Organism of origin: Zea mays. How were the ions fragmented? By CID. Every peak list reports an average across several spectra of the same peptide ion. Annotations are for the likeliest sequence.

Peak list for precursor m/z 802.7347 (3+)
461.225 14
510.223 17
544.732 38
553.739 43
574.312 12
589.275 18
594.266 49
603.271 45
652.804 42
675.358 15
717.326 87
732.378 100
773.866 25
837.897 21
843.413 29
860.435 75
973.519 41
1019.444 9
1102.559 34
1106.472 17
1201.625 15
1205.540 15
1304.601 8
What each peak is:
y7	732.378
b14++	717.326
y8	860.435
b12-H2O++	594.266
b12++	603.271
b11++	553.739
b13++	652.804
y9	973.519
b11-H2O++	544.732
y10	1102.559
y8-NH3	843.413
b15++	773.866
b16++	837.897
b11	1106.472
b10++	510.223
b12	1205.540
y6	675.358
y11	1201.625
y4	461.225
y5	574.312
b10	1019.444
b13	1304.601
Rank 1: LHEAHAGSSESVVEIQGTLDQAK
Confidence in the match: 90%
Formula: C101H164N30O38
Share of listed intensity explained: 98%
Bond coverage: 10 of 22
Order not shown by the fragments: L1-E10, D20-K23